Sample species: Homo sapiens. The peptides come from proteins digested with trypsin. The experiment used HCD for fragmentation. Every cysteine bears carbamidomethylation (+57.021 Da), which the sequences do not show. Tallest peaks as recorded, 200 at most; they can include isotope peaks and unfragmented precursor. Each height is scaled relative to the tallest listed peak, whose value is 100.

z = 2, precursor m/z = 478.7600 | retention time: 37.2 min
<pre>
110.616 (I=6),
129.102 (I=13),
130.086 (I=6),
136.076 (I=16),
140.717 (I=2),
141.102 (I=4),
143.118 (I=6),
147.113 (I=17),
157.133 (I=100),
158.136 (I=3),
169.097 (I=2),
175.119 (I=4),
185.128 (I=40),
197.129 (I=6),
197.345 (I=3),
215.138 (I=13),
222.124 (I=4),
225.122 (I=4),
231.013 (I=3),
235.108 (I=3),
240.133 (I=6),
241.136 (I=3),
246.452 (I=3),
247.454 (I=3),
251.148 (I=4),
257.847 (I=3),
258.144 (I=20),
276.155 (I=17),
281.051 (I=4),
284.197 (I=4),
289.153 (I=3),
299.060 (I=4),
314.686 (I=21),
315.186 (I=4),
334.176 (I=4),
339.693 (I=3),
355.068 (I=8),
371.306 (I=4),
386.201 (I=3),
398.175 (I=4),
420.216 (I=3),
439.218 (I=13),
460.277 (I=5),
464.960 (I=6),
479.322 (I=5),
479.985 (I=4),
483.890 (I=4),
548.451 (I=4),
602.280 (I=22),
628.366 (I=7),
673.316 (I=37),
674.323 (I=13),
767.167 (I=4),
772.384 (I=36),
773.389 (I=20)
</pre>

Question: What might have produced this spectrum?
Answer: ALVAYYQ(deam)K (confidence 90%)

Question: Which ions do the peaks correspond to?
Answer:
| m/z | ion |
|---|---|
| 157.13 | a2 |
| 185.13 | b2 |
| 673.32 | y5 |
| 772.38 | y6 |
| 602.28 | y4 |
| 773.39 | y6 13C |
| 258.14 | y2-H2O |
| 147.11 | y1 |
| 276.16 | y2 |
| 136.08 | imm. Y |
| 129.10 | y1-H2O |
| 439.22 | y3 |
| 674.32 | y5 13C |
| 130.09 | y1-NH3 |
| 334.18 | internal VAY |
| 284.20 | b3 |
| 235.11 | internal AY |
| 158.14 | a2 13C |

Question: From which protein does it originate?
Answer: Small ribosomal subunit protein uS9 (RPS16, P62249), residues 91 to 98.

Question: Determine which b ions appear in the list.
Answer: b2 and b3.

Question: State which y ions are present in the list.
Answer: y1, y2, y3, y4, y5 and y6.